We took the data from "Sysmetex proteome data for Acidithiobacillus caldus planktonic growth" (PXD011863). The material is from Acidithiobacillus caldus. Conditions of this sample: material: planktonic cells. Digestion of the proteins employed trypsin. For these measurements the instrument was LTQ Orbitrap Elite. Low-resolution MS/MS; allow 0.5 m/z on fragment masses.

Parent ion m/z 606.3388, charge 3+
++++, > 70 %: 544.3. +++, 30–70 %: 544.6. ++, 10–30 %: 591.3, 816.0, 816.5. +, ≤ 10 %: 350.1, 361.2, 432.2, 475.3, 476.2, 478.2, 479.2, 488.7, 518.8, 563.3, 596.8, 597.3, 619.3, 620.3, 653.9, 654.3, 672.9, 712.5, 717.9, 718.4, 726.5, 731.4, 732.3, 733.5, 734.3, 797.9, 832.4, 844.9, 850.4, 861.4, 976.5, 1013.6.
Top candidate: SVPVQAAQSVHPAGLVTR
Estimated probability: 90%
Also possible: none
Modifications: none
Chemical formula: C79H133N25O24
Calculated mass: 1815.9955 Da
Bond coverage: 3 of 17
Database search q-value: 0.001
Observed mass: 1815.995 Da
Residues the ladder does not order: S1-V2, P3-V4, Q5-Q8, S9-R18
Peak assignments:
518.8  y10++
544.6  y16+++
717.9  y14++
816.0  y16++